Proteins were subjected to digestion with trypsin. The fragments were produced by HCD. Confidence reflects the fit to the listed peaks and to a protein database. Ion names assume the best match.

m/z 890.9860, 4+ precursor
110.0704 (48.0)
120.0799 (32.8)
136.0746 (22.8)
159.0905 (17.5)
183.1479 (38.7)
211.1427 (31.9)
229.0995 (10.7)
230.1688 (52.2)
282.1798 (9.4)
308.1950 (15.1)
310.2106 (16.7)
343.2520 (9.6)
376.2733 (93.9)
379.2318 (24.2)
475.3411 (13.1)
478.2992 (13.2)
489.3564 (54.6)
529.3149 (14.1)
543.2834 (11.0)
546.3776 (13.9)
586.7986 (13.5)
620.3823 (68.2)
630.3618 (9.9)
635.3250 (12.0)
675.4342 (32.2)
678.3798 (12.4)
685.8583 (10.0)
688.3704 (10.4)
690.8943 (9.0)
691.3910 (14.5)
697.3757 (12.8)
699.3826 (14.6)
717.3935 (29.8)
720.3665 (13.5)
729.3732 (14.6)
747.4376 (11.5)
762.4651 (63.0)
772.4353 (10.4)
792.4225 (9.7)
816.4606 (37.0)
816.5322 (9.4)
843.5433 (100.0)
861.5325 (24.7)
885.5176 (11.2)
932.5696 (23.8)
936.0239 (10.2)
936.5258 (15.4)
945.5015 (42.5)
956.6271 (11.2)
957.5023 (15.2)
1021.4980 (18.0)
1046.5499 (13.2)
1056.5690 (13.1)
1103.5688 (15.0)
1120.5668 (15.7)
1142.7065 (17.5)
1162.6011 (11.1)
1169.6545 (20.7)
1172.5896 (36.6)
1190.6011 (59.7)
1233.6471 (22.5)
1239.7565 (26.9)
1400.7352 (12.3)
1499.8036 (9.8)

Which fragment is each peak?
{"y1": 376.2733, "y2": 489.3564, "y3": 675.4342, "y4": 762.4651, "y5": 861.5325, "y6": 932.5696, "y8": 1142.7065, "y9": 1239.7565, "y9^2": 620.3823, "b1": 343.2520, "b3": 529.3149, "b4": 630.3618, "b5": 717.3935, "b6": 816.4606, "b7": 945.5015, "b8": 1046.5499, "b9": 1103.5688, "b10": 1190.6011, "b12": 1400.7352, "b13": 1499.8036, "b5-18": 699.3826, "b10-18": 1172.5896, "a10": 1162.6011, "internal-PI-28": 183.1479, "internal-PI": 211.1427, "internal-PIA": 282.1798, "internal-PPI": 308.1950, "internal-PIV": 310.2106, "internal-PPIA": 379.2318, "internal-PPIAV": 478.2992, "imm(Y)": 136.0746, "imm(W)": 159.0905, "intact tag": 230.1688}

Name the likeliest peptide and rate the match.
{"[TMT6plex]-LADTSVETGSPIVLEATYSGTPPIAVSWLK[TMT6plex]": "99%"}

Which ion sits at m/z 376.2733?
The ion y1 accounts for m/z 376.2733: the last residue (K), charge 1+.

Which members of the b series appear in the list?
b1, b3, b4, b5, b6, b7, b8, b9, b10, b12 and b13.

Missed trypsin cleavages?
No.

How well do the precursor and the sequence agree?
The expected m/z is 890.9931, making the error -7.9 ppm.